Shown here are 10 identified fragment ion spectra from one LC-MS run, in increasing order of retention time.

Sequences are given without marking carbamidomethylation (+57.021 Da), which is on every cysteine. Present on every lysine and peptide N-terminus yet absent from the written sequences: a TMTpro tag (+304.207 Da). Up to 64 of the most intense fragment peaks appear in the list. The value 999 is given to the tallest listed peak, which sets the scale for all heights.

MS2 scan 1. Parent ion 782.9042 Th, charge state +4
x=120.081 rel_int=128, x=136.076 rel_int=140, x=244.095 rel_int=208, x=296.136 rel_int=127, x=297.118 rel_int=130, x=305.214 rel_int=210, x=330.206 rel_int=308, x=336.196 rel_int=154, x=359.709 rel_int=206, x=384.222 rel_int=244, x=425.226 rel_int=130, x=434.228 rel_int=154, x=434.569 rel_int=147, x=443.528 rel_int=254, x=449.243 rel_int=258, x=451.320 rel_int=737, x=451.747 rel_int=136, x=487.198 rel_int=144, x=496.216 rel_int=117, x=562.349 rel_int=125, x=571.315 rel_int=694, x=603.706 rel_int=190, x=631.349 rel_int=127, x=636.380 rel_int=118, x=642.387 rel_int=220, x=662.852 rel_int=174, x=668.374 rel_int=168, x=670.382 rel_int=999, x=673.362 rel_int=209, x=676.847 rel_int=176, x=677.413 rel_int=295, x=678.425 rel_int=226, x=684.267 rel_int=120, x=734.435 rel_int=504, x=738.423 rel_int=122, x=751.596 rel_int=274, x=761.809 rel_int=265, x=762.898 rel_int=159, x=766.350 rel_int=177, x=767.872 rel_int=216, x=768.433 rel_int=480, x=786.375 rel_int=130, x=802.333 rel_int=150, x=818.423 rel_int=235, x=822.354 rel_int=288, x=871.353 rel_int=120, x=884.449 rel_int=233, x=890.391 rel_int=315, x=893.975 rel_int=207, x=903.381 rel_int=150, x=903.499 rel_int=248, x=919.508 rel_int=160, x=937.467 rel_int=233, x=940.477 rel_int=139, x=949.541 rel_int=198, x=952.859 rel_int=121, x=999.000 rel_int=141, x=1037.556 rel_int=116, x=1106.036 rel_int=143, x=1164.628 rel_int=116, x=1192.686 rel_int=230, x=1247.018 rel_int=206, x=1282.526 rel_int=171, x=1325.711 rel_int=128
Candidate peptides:
1. EHVPVTPQCTLSDQNAQGQGPEK (0.90)
Matched intensity: 38%
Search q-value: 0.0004
From protein: Tyrosine-protein phosphatase non-receptor type 13 (PTPN13, Q12923)
Position in protein: 1459-1481
Interpreted peaks:
- 305.21: cleaved tag
- 330.21: y3-18(2+)
- 384.22: b4(2+)
- 451.32: y1
- 451.75: y6-17(2+)
- 487.20: int(TPQC)
- 562.35: y2-18
- 571.32: b2
- 642.39: a3
- 670.38: b3
- 676.85: b9(2+)
- 677.41: y3
- 734.44: y4
- 818.42: b12-18(2+)
- 919.51: y6
- 949.54: b6-18

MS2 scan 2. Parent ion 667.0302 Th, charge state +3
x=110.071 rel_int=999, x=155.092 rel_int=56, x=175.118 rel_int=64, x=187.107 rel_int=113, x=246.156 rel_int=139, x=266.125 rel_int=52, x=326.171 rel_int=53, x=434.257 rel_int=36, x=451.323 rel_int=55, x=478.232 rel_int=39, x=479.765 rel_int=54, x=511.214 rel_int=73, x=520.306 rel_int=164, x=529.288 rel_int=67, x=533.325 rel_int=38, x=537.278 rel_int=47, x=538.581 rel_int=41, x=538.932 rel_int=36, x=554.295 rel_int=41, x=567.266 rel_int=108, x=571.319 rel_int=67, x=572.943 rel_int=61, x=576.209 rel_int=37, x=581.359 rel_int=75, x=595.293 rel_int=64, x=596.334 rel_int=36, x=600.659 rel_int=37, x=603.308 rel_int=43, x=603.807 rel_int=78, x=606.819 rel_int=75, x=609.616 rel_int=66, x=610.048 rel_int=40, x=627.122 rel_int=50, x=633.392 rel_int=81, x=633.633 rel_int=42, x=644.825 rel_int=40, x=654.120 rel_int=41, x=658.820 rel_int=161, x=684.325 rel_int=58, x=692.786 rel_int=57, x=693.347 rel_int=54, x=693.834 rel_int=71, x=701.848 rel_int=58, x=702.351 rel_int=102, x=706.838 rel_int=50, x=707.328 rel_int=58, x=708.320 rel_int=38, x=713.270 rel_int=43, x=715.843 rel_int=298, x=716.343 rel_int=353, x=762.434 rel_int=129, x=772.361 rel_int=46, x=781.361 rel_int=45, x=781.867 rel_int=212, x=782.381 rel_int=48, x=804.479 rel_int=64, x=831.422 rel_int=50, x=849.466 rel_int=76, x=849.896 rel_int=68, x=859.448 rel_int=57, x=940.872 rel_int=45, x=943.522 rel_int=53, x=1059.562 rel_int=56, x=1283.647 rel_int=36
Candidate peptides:
1. EVLASHDSSVVPLDAR (0.90)
Matched intensity: 29%
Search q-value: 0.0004
From protein: Conserved oligomeric Golgi complex subunit 6 (COG6, Q9Y2V7)
Position in protein: 451-466
Interpreted peaks:
- 110.07: imm H
- 175.12: y1
- 246.16: y2
- 326.17: int(PLD)
- 434.26: b1
- 533.33: b2
- 554.30: y5-17
- 571.32: y5
- 606.82: b9-18(2+)
- 804.48: b5
- 943.52: y9

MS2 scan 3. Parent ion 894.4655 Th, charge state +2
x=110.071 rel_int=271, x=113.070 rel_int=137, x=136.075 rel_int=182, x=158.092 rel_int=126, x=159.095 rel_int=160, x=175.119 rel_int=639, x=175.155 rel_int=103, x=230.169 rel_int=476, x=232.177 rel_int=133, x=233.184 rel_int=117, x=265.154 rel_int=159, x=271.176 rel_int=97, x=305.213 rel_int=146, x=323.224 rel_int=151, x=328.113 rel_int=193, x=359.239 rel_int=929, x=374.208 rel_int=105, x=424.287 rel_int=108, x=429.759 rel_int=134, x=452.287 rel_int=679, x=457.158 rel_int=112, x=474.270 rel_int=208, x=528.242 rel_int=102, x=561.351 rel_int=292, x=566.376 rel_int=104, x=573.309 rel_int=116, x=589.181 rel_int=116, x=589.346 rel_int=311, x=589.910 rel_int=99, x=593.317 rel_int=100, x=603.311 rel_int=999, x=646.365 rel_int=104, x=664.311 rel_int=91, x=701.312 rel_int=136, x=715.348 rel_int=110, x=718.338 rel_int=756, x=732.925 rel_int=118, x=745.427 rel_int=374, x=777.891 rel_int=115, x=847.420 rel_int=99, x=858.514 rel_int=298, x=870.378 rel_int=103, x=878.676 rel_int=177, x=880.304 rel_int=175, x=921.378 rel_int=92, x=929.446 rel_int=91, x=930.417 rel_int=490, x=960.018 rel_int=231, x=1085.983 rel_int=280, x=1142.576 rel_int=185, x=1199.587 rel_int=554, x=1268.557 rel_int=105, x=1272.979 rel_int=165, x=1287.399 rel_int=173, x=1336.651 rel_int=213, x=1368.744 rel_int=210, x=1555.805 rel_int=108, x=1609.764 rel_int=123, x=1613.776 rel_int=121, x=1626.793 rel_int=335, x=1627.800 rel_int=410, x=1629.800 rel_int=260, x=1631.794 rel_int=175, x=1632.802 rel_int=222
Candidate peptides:
1. FHGVLPDDEDALR (0.99)
Matched intensity: 57%
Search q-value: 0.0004
From protein: Dystonin (DST, Q03001)
Position in protein: 6947-6959
Interpreted peaks:
- 110.07: imm H
- 158.09: y1-17
- 175.12: y1
- 271.18: y2-17
- 305.21: cleaved tag
- 328.11: int(PDD)
- 359.24: y3
- 424.29: a1
- 452.29: b1
- 457.16: int(PDDE)
- 474.27: y4
- 561.35: a2
- 589.35: b2
- 593.32: b8(2+)
- 603.31: y5
- 646.37: b3
- 701.31: y6-17
- 715.35: b10(2+)
- 718.34: y6
- 745.43: b4
- 858.51: b5
- 930.42: y8
- 1142.58: y10
- 1199.59: y11
- 1336.65: y12

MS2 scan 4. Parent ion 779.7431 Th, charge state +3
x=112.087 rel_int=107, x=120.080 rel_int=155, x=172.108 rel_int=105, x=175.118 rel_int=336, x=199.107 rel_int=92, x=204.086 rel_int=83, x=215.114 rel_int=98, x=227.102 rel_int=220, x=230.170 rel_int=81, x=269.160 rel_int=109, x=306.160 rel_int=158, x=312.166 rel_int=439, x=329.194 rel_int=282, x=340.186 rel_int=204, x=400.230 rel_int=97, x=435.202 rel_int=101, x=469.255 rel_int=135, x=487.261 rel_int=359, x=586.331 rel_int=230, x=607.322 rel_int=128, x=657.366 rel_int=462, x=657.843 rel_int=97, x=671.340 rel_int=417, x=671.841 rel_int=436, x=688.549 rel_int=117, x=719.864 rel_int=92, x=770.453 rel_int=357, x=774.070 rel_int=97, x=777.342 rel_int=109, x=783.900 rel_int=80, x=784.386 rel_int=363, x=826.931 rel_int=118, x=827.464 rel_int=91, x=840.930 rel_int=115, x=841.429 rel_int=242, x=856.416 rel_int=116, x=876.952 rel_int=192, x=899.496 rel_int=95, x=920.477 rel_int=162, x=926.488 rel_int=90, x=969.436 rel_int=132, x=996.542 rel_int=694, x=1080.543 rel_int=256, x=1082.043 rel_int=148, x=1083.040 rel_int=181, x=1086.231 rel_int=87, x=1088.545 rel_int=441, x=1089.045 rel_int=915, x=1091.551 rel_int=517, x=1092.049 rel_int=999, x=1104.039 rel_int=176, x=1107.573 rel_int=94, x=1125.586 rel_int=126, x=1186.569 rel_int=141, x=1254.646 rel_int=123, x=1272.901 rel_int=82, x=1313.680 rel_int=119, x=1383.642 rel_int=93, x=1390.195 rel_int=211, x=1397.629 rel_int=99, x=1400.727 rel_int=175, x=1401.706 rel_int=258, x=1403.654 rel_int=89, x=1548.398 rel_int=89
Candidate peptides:
1. AFREEFGAEPELAVSAPGR (0.99)
Matched intensity: 48%
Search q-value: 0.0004
From protein: Galactokinase (GALK1, P51570)
Position in protein: 19-37
Interpreted peaks:
- 112.09: imm R-17
- 120.08: imm F
- 175.12: y1
- 199.11: int(EP-28)
- 215.11: y2-17
- 227.10: int(EP)
- 312.17: y3-17
- 329.19: y3
- 340.19: int(PEL)
- 400.23: y4
- 469.26: b5(2+)
- 487.26: y5
- 586.33: y6
- 657.37: y7
- 671.34: b9(2+)
- 671.84: b9(2+) 13C
- 719.86: b10(2+)
- 770.45: y8
- 774.07: parent-17(3+)
- 784.39: b11(2+)
- 840.93: b12(2+)
- 899.50: y9
- 920.48: b5-17
- 996.54: y10
- 1082.04: b18(2+)
- 1107.57: y11-18
- 1125.59: y11
- 1400.73: y14

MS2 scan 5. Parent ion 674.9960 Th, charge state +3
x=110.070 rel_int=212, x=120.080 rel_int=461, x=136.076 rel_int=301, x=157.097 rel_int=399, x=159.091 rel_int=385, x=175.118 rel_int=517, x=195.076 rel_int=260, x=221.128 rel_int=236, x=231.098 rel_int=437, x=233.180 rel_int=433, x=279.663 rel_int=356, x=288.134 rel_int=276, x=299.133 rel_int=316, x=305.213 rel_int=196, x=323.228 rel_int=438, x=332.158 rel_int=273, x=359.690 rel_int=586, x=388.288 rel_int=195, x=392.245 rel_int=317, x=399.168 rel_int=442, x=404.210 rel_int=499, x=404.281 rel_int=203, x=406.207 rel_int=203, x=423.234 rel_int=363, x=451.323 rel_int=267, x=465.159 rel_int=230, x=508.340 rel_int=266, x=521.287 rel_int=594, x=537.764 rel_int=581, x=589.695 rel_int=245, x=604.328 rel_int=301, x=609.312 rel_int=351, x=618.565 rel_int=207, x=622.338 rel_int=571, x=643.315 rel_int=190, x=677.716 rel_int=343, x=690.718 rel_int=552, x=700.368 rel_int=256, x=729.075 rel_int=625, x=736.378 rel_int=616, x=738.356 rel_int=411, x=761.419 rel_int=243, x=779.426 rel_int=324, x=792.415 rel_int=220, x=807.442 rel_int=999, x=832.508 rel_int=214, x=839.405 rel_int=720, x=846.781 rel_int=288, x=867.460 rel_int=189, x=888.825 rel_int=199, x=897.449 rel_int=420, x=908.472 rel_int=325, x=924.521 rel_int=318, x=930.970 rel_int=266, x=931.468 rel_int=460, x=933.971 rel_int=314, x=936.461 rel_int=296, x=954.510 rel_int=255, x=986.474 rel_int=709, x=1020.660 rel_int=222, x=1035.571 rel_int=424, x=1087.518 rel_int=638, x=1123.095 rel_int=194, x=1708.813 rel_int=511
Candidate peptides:
1. SETNAETFTEWTFR (0.99)
Matched intensity: 32%
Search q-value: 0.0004
From protein: Sodium channel regulatory subunit beta-1 (SCN1B, Q07699)
Position in protein: 47-60
Interpreted peaks:
- 120.08: imm F
- 159.09: imm W
- 175.12: y1
- 305.21: cleaved tag
- 392.25: b1
- 406.21: y3-17
- 423.23: y3
- 521.29: b2
- 604.33: b3-18
- 609.31: y4
- 622.34: b3
- 736.38: b4
- 738.36: y5
- 839.41: y6
- 936.46: b6
- 986.47: y7
- 1087.52: y8

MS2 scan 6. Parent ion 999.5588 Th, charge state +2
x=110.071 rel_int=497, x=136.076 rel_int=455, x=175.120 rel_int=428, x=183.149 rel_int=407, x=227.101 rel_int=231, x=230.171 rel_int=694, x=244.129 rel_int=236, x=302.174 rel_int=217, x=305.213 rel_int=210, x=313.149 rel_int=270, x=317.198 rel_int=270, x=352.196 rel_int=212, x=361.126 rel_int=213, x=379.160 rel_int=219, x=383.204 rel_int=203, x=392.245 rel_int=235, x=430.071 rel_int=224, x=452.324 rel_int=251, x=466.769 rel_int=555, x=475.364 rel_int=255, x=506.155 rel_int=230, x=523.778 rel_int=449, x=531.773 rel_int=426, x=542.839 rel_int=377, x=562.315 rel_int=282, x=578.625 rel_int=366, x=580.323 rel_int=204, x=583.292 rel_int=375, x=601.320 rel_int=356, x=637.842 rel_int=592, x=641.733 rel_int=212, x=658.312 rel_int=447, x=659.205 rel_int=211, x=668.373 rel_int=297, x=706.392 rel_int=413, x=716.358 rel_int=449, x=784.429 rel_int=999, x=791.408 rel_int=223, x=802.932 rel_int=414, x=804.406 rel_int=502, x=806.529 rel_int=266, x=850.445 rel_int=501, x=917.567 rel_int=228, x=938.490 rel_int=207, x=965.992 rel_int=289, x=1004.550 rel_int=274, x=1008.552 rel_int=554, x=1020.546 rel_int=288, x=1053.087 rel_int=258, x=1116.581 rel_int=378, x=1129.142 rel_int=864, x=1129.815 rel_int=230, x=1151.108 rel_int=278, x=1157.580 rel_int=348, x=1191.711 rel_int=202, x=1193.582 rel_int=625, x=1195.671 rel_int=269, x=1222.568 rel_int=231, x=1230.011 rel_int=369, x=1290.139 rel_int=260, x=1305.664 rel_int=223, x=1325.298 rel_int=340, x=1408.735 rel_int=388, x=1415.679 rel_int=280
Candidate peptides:
1. QELEQMEIELK (0.90)
Matched intensity: 5%
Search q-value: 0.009
From protein: Girdin (CCDC88A, Q3V6T2)
Position in protein: 279-289
Interpreted peaks:
- 305.21: cleaved tag
- 562.32: b2
- 806.53: y4
- 917.57: y5-18
- 1305.66: b8

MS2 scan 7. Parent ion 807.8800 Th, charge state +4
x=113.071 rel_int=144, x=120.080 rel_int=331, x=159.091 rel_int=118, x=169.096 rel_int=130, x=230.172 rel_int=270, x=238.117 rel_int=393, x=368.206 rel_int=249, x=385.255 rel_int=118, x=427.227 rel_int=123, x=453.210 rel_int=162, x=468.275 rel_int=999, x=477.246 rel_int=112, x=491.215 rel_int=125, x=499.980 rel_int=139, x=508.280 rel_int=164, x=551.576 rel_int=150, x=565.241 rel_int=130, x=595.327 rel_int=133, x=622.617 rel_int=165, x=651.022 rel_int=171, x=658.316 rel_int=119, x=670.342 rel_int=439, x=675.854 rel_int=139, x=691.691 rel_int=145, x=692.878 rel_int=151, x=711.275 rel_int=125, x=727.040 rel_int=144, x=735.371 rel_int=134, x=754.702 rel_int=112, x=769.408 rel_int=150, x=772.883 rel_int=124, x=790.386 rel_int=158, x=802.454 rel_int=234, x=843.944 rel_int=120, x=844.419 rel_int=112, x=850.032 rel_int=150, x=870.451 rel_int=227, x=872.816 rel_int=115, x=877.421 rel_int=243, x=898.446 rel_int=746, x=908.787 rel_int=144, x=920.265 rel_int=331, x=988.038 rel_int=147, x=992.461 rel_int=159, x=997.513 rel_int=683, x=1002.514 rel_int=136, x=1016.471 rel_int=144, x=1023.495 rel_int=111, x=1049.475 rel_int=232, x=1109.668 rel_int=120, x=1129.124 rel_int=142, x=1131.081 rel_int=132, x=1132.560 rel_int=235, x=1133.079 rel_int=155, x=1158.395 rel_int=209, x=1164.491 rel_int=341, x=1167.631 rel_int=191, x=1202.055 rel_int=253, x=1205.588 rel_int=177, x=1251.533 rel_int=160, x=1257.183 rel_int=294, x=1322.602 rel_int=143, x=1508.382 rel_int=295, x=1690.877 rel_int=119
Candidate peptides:
1. YSDVEVPASVTGYSFASDGDSGTCSPLR (0.90)
Matched intensity: 38%
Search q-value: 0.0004
From protein: Alpha-adducin (ADD1, P35611)
Position in protein: 407-434
Interpreted peaks:
- 120.08: imm F
- 385.26: y3
- 468.28: b1
- 670.34: b3
- 769.41: b4
- 790.39: y7
- 870.45: a5
- 877.42: y8
- 898.45: b5
- 992.46: y9
- 997.51: b6
- 1049.48: y10
- 1164.49: y11
- 1251.53: y12

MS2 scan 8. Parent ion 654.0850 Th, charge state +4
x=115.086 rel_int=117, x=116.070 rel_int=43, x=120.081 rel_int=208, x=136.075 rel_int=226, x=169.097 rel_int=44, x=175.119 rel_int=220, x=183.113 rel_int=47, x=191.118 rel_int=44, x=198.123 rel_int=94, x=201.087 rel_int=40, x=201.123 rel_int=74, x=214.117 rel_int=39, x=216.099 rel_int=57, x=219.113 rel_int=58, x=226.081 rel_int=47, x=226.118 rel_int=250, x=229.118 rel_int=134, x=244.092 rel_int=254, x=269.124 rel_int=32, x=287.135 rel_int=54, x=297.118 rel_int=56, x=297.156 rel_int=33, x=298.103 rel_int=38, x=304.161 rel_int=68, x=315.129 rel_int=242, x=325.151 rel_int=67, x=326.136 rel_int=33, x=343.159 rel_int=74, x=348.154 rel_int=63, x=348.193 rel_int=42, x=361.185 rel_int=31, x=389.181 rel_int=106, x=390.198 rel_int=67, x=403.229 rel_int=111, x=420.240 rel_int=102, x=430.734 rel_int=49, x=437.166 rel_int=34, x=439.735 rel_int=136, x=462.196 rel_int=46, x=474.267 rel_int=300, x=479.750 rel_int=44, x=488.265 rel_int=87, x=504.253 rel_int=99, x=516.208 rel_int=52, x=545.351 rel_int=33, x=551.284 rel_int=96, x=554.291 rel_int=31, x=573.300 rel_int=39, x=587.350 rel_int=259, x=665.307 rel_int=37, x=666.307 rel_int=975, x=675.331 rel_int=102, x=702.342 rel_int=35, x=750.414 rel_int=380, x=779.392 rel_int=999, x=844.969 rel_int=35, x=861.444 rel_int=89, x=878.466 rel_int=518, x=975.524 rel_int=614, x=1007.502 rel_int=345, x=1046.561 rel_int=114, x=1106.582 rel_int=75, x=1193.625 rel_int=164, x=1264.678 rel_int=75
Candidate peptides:
1. DMDLVEVNEAFAPQYLAVER (0.99)
Matched intensity: 89%
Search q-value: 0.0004
From protein: 3-ketoacyl-CoA thiolase, mitochondrial (ACAA2, P42765)
Position in protein: 313-332
Interpreted peaks:
- 120.08: imm F
- 136.08: imm Y
- 169.10: int(AP)
- 175.12: y1
- 191.12: int(AF-28)
- 198.12: int(PQ-28)
- 201.09: int(EA)
- 201.12: int(DL-28)
- 214.12: int(VN)
- 216.10: int(NE-28)
- 219.11: int(AF)
- 226.08: int(NE-18)
- 226.12: int(PQ)
- 229.12: int(DL)
- 244.09: int(NE)
- 287.14: y2-17
- 297.12: int(NEA-18)
- 297.16: int(APQ)
- 304.16: y2
- 315.13: int(NEA)
- 325.15: int(EVN-18)
- 343.16: int(EVN)
- 348.15: int(EAF)
- 348.19: int(YLA)
- 389.18: int(PQY)
- 403.23: y3
- 420.24: b1
- 430.73: y7-18(2+)
- 439.74: y7(2+)
- 462.20: int(NEAF)
- 474.27: y4
- 479.75: y8-17(2+)
- 488.27: y8(2+)
- 551.28: b2
- 573.30: int(PQYLA)
- 587.35: y5
- 666.31: b3
- 750.41: y6
- 779.39: b4
- 861.44: y7-17
- 878.47: b5
- 975.52: y8
- 1007.50: b6
- 1046.56: y9
- 1193.63: y10

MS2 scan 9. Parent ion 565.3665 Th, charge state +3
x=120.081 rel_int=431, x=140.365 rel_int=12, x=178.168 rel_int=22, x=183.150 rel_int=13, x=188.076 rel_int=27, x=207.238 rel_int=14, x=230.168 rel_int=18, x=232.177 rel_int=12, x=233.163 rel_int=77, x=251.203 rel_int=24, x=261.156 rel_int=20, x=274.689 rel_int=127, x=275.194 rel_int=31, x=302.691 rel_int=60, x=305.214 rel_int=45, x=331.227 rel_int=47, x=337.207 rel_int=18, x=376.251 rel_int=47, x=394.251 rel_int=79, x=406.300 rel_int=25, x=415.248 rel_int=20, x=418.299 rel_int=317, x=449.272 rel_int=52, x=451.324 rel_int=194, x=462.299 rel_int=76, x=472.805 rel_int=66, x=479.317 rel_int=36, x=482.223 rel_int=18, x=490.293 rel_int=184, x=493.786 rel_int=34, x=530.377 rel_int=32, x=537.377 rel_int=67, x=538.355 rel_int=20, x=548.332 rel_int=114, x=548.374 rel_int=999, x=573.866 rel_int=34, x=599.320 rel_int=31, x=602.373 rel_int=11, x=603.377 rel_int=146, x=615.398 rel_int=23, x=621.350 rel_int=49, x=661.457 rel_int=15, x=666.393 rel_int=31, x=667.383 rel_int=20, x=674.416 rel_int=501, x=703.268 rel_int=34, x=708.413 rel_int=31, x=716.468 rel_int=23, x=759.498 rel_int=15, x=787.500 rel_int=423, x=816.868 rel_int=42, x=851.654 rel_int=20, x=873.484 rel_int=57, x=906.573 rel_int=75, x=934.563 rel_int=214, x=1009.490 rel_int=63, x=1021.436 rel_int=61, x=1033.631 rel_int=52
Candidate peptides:
1. NALALFVLPK (0.98)
Matched intensity: 66%
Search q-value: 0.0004
From protein: Thyroxine-binding globulin (SERPINA7, P05543)
Position in protein: 264-273
Interpreted peaks:
- 120.08: imm F
- 274.69: y2(2+)
- 305.21: cleaved tag
- 331.23: y3(2+)
- 451.32: y1
- 462.30: a2
- 490.29: b2
- 548.37: y2
- 603.38: b3
- 661.46: y3
- 674.42: b4
- 759.50: a5
- 787.50: b5
- 906.57: a6
- 934.56: b6
- 1033.63: b7

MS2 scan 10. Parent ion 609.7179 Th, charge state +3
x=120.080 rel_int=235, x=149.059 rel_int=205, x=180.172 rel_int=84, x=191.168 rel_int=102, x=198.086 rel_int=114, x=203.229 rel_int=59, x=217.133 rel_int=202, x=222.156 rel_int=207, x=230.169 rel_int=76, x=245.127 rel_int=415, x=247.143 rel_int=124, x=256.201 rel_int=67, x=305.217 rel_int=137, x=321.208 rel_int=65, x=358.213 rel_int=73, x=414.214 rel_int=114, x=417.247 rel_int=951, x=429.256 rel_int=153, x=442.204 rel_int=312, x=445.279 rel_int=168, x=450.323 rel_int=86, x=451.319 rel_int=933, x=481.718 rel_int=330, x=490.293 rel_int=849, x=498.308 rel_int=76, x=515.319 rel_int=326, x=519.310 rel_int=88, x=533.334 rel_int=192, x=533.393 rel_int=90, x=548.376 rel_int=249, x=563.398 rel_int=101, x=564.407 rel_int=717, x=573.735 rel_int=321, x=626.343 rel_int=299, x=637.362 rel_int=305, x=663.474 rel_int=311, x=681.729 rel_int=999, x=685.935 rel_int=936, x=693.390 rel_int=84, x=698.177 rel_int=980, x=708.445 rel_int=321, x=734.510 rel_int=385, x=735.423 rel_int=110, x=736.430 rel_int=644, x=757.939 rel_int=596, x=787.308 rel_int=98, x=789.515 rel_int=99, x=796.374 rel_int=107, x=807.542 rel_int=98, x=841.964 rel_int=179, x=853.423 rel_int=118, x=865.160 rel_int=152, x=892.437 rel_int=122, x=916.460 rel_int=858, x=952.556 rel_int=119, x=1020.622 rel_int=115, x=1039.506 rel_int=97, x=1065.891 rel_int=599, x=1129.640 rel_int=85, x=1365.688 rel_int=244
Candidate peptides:
1. ANFVPFIAVLK (0.99)
Matched intensity: 26%
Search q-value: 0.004
From protein: AFG1-like ATPase (AFG1L, Q8WV93)
Position in protein: 259-269
Interpreted peaks:
- 120.08: imm F
- 358.21: int(PFI)
- 451.32: y1
- 490.29: b2
- 564.41: y2
- 637.36: b3
- 663.47: y3
- 734.51: y4
- 736.43: b4

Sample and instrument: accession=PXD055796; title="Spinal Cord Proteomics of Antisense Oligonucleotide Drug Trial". Sample organism: Homo sapiens. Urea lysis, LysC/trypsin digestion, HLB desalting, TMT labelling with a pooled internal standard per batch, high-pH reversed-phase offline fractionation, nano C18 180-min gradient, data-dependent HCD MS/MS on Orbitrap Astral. Sample details: run type: fraction series; material: spinal cord tissue; extract: high-pH reversed-phase peptide fraction; fraction: 60. For digestion, trypsin was used. Setup: Orbitrap Astral, HCD.